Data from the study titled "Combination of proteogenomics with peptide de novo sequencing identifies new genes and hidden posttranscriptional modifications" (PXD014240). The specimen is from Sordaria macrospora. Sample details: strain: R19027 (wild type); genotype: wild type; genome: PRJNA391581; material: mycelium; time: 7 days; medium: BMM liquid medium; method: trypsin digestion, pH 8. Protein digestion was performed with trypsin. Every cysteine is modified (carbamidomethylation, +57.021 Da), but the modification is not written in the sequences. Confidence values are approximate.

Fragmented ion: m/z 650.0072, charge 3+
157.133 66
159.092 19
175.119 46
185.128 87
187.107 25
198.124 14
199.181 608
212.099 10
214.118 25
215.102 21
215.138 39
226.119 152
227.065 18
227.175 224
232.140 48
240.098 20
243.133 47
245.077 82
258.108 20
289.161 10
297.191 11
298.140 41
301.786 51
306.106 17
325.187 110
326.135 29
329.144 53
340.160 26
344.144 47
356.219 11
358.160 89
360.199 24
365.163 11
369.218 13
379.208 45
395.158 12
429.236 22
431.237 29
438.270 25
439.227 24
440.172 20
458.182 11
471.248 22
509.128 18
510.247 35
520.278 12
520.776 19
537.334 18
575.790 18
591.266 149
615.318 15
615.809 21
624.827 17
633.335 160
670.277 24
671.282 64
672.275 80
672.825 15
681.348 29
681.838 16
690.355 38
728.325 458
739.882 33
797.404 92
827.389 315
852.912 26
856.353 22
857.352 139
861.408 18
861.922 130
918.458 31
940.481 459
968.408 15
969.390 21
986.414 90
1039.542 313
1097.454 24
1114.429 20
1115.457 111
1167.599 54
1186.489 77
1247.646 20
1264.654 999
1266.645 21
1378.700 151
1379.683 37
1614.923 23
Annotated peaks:
ion	m/z
y1	175.119
DV-CO internal	187.107
PQ-CO internal	198.124
a2	199.181
VN internal	214.118
DV internal	215.102
LE-CO internal	215.138
PQ internal	226.119
ED-H2O internal	227.065
b2	227.175
LE internal	243.133
ED internal	245.077
y2	289.161
PQV internal	325.187
EDV-H2O internal	326.135
DVN internal	329.144
NPQ internal	340.160
EDV internal	344.144
b3	356.219
LED internal	358.160
y3	360.199
y4	431.237
PQVL internal	438.270
VNPQ internal	439.227
HCAA internal	440.172
b4	471.248
y9 2+	520.278
y10-NH3 2+	575.790
y5	591.266
y12-NH3 2+	681.348
y6	728.325
y7	827.389
y15-NH3 2+	852.912
y8	940.481
y9	1039.542
y10	1167.599
y11-NH3	1247.646
y11	1264.654
y12	1378.700
Best hit: ILEDVNPQVLVHCAANR, 0.99
Mods: only the fixed ones | Elemental formula: C83H138N26O26S | Intensity explained: 71% | Bonds covered: 15 of 16 | Source protein: RmlD-like substrate binding domain-containing protein (SMACR_03246, A0A8S8ZUG2) | Species: Sordaria macrospora | Order not fixed by the main ion series: none
Another precursor seems to contribute: LAEQWCMFGR (2+), giving b2 185.128, y2 232.140, y3 379.208, y4 510.247, y5 670.277, y6 856.353